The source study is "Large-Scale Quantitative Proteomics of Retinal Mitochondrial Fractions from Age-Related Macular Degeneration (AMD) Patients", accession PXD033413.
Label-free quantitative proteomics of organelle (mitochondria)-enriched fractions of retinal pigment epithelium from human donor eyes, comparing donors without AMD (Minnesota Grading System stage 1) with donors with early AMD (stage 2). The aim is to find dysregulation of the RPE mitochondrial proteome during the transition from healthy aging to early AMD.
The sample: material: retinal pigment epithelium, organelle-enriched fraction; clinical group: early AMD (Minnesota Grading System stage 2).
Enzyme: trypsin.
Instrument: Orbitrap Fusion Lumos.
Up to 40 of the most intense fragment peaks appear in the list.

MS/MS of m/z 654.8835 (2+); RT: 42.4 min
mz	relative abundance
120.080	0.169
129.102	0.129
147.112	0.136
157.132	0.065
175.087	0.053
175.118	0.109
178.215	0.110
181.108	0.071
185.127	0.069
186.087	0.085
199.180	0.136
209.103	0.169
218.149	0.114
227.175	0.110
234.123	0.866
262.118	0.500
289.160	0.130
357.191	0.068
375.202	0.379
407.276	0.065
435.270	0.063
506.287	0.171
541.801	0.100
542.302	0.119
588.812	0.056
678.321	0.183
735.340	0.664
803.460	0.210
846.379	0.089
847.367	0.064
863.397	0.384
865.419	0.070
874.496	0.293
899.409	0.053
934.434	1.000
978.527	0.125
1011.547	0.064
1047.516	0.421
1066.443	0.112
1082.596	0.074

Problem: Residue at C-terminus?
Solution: K, that is, lysine.

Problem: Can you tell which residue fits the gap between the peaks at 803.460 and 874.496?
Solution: The gap equals 71.036 and corresponds to alanine (A), which has a residue mass of 71.037.

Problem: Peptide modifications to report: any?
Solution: Modifications to report: none.

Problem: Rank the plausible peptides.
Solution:
#1 LIAHAGSLTNLAK | 0.99

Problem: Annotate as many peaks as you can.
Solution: y9 = 874.496, y8 = 803.460, y10^2 = 506.287, a2 = 199.180, y1 = 147.112, y1-H2O = 129.102, b10 = 978.527, y11^2 isotope = 542.302, y2 = 218.149, b2 = 227.175, y11^2 = 541.801, y11 = 1082.596, a4 = 407.276, y10 = 1011.547, b4 = 435.270
Probably co-isolated: NFIAQGPYENR (2+, m/z 654.82): y1 = 175.118, b2 = 262.118, y2 = 289.160, b3 = 375.202, y5 = 678.321, y6 = 735.340, y7 = 863.397, y8 = 934.434, y9 = 1047.516